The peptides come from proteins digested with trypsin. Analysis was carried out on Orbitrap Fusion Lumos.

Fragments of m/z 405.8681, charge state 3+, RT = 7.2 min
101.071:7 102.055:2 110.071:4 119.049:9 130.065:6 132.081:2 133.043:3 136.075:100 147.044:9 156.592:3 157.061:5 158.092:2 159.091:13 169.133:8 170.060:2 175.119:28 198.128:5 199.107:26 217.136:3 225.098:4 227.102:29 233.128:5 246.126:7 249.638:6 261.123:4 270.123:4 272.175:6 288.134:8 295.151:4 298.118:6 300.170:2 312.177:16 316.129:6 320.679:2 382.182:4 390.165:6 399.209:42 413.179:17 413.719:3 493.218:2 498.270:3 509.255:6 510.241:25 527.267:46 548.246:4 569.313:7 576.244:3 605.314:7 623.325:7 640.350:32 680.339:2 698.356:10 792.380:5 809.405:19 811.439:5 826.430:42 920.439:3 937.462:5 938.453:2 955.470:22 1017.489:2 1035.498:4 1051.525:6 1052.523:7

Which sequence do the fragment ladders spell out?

The precursor ion (m/z 405.8681, charge 3+) has a neutral mass of 1214.582 Da.

We read the y series from the C-terminus, starting from water plus a proton (19.018):
y1 175.119: +156.101 = R
y2 312.177: +137.058 = H
y3 399.209: +87.032 = S
y4 527.267: +128.058 = Q
y5 640.350: +113.083 = L/I
y6 826.430: +186.080 = W
y7 955.470: +129.040 = E
y8 1052.523: +97.053 = P
End of the y ladder to MH+: 163.07 = Y

b series, read from the N-terminus, starting from a proton (1.007):
b2 261.123: +260.116 = a gap that may be L/I + M(+15.99), or P + Y (this step gives no order)
b3 390.165: +129.042 = E
b4 576.244: +186.079 = W

So the match is YPEWLQSHR, and its mass works out to 1214.583 Da. The ladders do not distinguish L from I.

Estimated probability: 99%
Peaks accounted for: 136.075: imm Y, 527.267: y4, 399.209: y3, 826.430: y6, 640.350: y5, 227.102: internal PE, 175.119: y1, 199.107: internal PE-CO, 510.241: y4-NH3, 955.470: y7, 809.405: y6-NH3, 413.179: internal PEW, 312.177: y2, 159.091: imm W, 288.134: internal EW-CO, 101.071: imm Q, 623.325: y5-NH3, 1052.523: y8, 509.255: y4-H2O, 316.129: internal EW, 298.118: internal EW-H2O, 272.175: internal WL-CO, 390.165: b3, 233.128: a2, 937.462: y7-H2O, 1035.498: y8-NH3, 225.098: internal SH, 261.123: b2, 548.246: a4, 110.071: imm H, 382.182: y3-NH3, 295.151: y2-NH3, 576.244: b4, 413.719: y6(2+), 156.592: y2(2+), 938.453: y7-NH3, 102.055: imm E, 300.170: internal WL, 158.092: y1-NH3, 320.679: y5(2+)